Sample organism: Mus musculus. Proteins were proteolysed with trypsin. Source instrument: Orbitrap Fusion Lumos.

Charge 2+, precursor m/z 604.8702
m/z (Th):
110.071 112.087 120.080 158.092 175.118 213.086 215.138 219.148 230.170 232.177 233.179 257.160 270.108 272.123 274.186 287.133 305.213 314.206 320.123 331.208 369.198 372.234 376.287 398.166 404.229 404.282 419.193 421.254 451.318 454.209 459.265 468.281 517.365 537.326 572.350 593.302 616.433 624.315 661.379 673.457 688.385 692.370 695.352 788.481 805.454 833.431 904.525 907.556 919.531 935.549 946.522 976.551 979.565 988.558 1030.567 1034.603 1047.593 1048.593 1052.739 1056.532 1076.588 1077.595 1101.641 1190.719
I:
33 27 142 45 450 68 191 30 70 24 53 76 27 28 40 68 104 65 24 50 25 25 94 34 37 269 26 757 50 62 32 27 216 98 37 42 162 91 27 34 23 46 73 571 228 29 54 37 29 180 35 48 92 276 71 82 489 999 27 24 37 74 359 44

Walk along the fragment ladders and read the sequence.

The precursor at m/z 604.8702, charge 2+, has a neutral mass of 1207.726 Da.

y series from the C-terminal end, starting value H2O + H+ (19.018):
y1 175.118: +156.100 = R
y2 274.186: +99.068 = V
y3 421.254: +147.068 = F
y5 593.302: +172.048 = maybe D + G; order not shown
y6 692.370: +99.068 = V
y7 805.454: +113.084 = L/I
Last y ion to whole peptide (MH+): 403.28 = V with the terminal +304.21

b series (read from the N-terminus; start 1.007, a proton):
b1 404.282: +403.275 = V with the terminal +304.21
b2 517.365: +113.083 = L/I
b3 616.433: +99.068 = V
b4 673.457: +57.024 = G
b5 788.481: +115.024 = D
b6 935.549: +147.068 = F
Difference between MH+ less water and the last b ion: 255.17 = maybe R + V; order not shown

The peptide assignment is [TMTpro]-VLVGDFVR, for which the calculated mass is 1207.725 Da. The steps do not tell L from I, so the letters chosen there are not shown by the ladders.

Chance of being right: 0.99
Annotation: R-NH3 immonium 112.09; F immonium 120.08; y_1-NH3 158.09; y_1 175.12; y_2-NH3 257.16; int VGD 272.12; y_2 274.19; tag ion 305.21; int GDF 320.12; a_1 376.29; y_3-NH3 404.23; b_1 404.28; int VGDF 419.19; y_3 421.25; b_2 517.37; y_5 593.30; b_3 616.43; b_4 673.46; y_6 692.37; b_5 788.48; y_7 805.45; a_6 907.56; b_6 935.55